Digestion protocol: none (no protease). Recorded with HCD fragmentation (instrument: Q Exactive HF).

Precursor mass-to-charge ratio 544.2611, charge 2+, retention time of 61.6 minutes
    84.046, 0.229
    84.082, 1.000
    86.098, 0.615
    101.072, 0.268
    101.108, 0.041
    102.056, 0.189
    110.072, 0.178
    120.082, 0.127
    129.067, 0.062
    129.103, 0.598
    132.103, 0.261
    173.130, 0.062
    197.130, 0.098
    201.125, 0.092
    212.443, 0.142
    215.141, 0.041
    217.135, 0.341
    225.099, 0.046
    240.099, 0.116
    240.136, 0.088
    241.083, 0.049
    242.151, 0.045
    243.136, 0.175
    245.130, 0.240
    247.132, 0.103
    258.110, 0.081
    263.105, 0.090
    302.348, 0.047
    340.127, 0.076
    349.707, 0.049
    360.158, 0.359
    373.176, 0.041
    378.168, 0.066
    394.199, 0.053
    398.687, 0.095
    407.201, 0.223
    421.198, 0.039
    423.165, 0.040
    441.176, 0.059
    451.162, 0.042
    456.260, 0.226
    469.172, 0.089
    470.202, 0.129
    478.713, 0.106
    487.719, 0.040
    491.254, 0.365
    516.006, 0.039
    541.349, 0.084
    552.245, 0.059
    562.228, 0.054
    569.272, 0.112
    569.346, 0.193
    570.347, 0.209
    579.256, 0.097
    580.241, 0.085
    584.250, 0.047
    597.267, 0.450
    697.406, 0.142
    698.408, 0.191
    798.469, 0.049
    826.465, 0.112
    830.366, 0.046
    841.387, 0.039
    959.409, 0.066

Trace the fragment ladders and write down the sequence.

The neutral mass is 1086.508 Da for the 2+ precursor at m/z 544.2611.

y series, C-terminal residue first, counted from water plus a proton (19.018):
y1 132.103: +113.085 = L/I
y2 247.132: +115.029 = D
y3 394.199: +147.067 = F
y4 491.254: +97.055 = P
y? 830.366: +339.112 = a gap, left open
y? 959.409: +129.043 = E
Remaining mass between the last y ion and MH+: 128.11 = K

Here is the b series, read from the N-terminus and starting from a proton (1.007):
b? 373.176: +372.169 = maybe W + W
b? 597.267: +224.091 = possibly H + S (order not shown)
b? 841.387: +244.120 = possibly F + P, or L/I + M (order not shown)
From the last b ion to the whole peptide (MH+, less water): 228.12 = possibly D + L/I, or E + V (order not shown)

Across the two ladders, b 373.176 to the complement of y 830.366: 115.02 = D

These singly charged ions give only part of the sequence: KED[gap 224.091]PFDL. Leu and Ile weigh the same, so both are written L.

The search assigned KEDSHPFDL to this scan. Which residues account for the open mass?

Gap 224.091 -> SH (224.091)
Peptide mass: 1086.498 Da (calculated).

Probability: 0.99
Annotation:
imm E-H2O: 84.046
imm K-NH3: 84.082
imm L/I: 86.098
a1: 101.108
imm E: 102.056
imm H: 110.072
imm F: 120.082
y1: 132.103
b2-H2O: 240.136
y2: 247.132
int DSH: 340.127
int PFD: 360.158
b3: 373.176
y3: 394.199
b7++: 421.198
int EDSH: 469.172
b8-NH3++: 470.202
b8++: 478.713
y4: 491.254
a5: 569.272
b5-H2O: 579.256
b5-NH3: 580.241
b5: 597.267
y7: 830.366
b7: 841.387
y8: 959.409